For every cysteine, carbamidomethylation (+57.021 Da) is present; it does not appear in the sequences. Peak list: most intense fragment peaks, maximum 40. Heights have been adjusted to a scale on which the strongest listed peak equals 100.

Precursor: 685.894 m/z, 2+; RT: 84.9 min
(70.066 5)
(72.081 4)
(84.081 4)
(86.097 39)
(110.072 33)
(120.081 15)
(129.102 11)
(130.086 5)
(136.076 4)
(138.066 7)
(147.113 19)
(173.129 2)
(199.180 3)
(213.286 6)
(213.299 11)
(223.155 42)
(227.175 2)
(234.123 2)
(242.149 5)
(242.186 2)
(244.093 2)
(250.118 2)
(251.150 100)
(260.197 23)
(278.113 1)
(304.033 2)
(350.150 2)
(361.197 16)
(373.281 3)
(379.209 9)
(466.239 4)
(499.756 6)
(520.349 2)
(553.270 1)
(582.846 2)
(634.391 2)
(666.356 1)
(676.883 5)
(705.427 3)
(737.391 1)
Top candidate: HLQSSLANFILK
Est. probability: 0.99
Mods: none
Theoretical neutral mass: 1369.7718 Da
Bond coverage: 10 of 11
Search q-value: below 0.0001
Protein match: 6-phosphogluconolactonase (CNAG_02133, J9VQJ2)
Measured neutral mass: 1369.773 Da
Order taken from the database: H1-L2
Explained peaks:
(70.066 5) [n/a]
(72.081 4) [n/a]
(84.081 4) [imm. K-NH3]
(86.097 39) [imm. L/I]
(110.072 33) [imm. H]
(120.081 15) [imm. F]
(129.102 11) [y1-H2O+]
(130.086 5) [y1-NH3+]
(136.076 4) [n/a]
(138.066 7) [n/a]
(147.113 19) [y1+]
(173.129 2) [n/a]
(199.180 3) [IL-CO internal]
(213.286 6) [n/a]
(213.299 11) [n/a]
(223.155 42) [a2+]
(227.175 2) [IL internal]
(234.123 2) [n/a]
(242.149 5) [LQ internal]
(242.186 2) [y2-H2O+]
(244.093 2) [n/a]
(250.118 2) [n/a]
(251.150 100) [b2+]
(260.197 23) [y2+]
(278.113 1) [n/a]
(304.033 2) [n/a]
(350.150 2) [n/a]
(361.197 16) [b3-H2O+]
(373.281 3) [y3+]
(379.209 9) [b3+]
(466.239 4) [b4+]
(499.756 6) [b9++]
(520.349 2) [y4+]
(553.270 1) [b5+]
(582.846 2) [n/a]
(634.391 2) [y5+]
(666.356 1) [b6+]
(676.883 5) [precursor-H2O++]
(705.427 3) [y6+]
(737.391 1) [b7+]

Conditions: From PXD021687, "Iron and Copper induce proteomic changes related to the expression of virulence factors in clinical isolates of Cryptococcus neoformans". The specimen is from Cryptococcus neoformans VNI. Experimental condition: strain: clinical isolate 2807 (VNI); material: cytoplasmic protein extract of yeast cells; medium: minimal medium. The protein sample was treated with trypsin for digestion. Run on Q Exactive HF.